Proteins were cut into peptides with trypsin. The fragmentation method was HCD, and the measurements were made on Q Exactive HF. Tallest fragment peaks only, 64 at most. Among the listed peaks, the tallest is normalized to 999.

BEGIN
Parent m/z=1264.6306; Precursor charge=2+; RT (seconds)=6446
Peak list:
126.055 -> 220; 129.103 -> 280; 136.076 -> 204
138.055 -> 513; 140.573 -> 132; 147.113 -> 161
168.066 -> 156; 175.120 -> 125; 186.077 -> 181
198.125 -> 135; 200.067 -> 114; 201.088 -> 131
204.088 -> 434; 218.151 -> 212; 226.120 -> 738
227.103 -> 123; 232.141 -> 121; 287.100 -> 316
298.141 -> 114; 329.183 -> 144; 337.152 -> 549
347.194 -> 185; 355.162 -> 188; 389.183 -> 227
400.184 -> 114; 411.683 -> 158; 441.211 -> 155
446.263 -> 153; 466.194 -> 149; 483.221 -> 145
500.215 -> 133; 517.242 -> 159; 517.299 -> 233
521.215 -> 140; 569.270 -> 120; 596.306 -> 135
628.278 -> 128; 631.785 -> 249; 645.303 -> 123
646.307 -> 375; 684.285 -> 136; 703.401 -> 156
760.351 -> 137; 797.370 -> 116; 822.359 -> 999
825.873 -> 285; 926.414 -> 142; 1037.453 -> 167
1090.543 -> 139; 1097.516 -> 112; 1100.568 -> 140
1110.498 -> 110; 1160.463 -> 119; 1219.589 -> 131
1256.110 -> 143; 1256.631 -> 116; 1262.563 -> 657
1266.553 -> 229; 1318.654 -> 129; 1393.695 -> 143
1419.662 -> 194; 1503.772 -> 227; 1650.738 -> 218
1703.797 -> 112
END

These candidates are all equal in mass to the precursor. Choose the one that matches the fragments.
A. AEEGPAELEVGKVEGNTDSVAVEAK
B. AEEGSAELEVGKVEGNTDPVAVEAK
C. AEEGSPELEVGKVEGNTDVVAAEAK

Option A, AEEGPAELEVGKVEGNTDSVAVEAK. Matched ions (b and y): 14 for A, 7 for B and 4 for C.

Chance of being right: 99%
Ion assignments:
ion	m/z
GPA internal	226.120
y1-H2O	129.103
y5	517.299
y15	1503.772
y2	218.151
EGPA internal	355.162
y3	347.194
y1	147.113
y7	703.401
y4	446.263
b5-H2O	466.194
y3-H2O	329.183
precursor-NH3^2	1256.110
b9	926.414
y11	1090.543
b7	684.285
b2	201.088
y12	1219.589
y13	1318.654
b8	797.370
VEGN internal	400.184
PAE internal	298.141